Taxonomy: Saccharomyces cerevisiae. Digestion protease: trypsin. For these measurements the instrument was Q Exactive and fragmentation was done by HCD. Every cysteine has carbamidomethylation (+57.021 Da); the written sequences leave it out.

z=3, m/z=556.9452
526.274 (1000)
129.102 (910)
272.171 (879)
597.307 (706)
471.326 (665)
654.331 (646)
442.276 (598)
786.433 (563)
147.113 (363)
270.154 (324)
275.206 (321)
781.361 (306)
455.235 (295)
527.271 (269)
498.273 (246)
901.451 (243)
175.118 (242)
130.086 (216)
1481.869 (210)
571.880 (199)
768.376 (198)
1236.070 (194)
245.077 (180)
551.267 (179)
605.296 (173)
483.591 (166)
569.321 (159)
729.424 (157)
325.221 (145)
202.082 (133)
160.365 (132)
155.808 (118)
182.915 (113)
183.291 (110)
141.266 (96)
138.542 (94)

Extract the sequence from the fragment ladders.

Precursor m/z = 556.9452, charge = 3+, neutral mass = 1667.814 Da.

y series, C-terminal residue first, counted from water plus a proton (19.018):
y1 147.113: +128.095 = K
y2 275.206: +128.093 = K
y4 471.326: +196.120 = possibly P + V (order not shown)
y6 729.424: +258.098 = tentatively E + E
y7 786.433: +57.009 = G
y8 901.451: +115.018 = D
Remaining mass between the last y ion and MH+: 767.37 = residues not identified by this step

From the N-terminus, the b series, with one proton (1.007) as its origin:
b? 455.235: +454.228 = residues not identified by this step
b? 526.274: +71.039 = A
b? 597.307: +71.033 = A
b? 654.331: +57.024 = G
b? 768.376: +114.045 = N

Result: [gap 454.228]AAGNDG[gap 258.098][gap 196.120]KK, incomplete where a mass is shown.

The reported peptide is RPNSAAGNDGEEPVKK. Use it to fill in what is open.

RPNS weighs 454.229, for the gap of 454.228.
EE weighs 258.085, for the gap of 258.098.
PV weighs 196.121, for the gap of 196.120.
Total: 1667.823 Da calculated, 1667.814 Da from the precursor.

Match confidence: very strong
Fragment matches: 129.102 y(1)-H2O, 130.086 y(1)-NH3, 147.113 y(1), 202.082 internal NS, 275.206 y(2), 325.221 internal PVK, 455.235 b(4), 471.326 y(4), 526.274 b(5), 551.267 prec-NH3+++, 597.307 b(6), 654.331 b(7), 729.424 y(6), 768.376 b(8), 786.433 y(7), 901.451 y(8)